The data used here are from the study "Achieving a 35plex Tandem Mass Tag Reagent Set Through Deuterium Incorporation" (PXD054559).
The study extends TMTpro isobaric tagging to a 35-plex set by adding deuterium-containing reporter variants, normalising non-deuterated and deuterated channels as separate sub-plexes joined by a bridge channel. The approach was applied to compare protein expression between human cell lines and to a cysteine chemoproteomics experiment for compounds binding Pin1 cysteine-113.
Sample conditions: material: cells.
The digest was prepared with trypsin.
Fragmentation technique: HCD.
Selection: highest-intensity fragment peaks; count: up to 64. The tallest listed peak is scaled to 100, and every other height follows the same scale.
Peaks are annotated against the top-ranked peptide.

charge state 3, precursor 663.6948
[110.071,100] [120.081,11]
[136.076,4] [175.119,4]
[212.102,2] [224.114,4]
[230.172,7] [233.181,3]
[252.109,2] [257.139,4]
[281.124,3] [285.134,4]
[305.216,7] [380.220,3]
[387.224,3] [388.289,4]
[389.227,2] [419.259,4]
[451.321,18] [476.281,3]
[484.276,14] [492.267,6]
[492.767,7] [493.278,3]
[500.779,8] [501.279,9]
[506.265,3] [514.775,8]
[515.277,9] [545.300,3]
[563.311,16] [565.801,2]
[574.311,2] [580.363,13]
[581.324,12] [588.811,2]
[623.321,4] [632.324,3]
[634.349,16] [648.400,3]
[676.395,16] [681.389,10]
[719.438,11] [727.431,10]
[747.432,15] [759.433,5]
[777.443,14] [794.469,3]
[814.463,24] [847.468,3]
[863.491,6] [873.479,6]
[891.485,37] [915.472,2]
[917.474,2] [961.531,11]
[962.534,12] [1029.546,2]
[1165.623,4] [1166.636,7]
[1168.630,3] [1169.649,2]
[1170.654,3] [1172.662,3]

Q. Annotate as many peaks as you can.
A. y1 = 451.32; y2 = 580.36; y3 = 727.43; y4 = 814.46; y5 = 961.53; b1 = 419.26; b2 = 476.28; b3 = 563.31; b4 = 676.40; b5 = 777.44; b6 = 891.49; b7(2+) = 514.78; b3-H2O = 545.30; b5-H2O = 759.43; b6-H2O = 873.48; b7-NH3(2+) = 506.27; a4 = 648.40; a6 = 863.49; internal NH-CO = 224.11; internal NH = 252.11; internal HF-CO = 257.14; internal HF = 285.13; imm(H) = 110.07; imm(F) = 120.08; cleaved tag = 305.22; b7(2+) isotope = 515.28; y5 isotope = 962.53

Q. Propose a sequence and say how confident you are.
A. [+304.2071]-NGSLTNHFSFEK[+304.2071]
Confidence: firm, 99%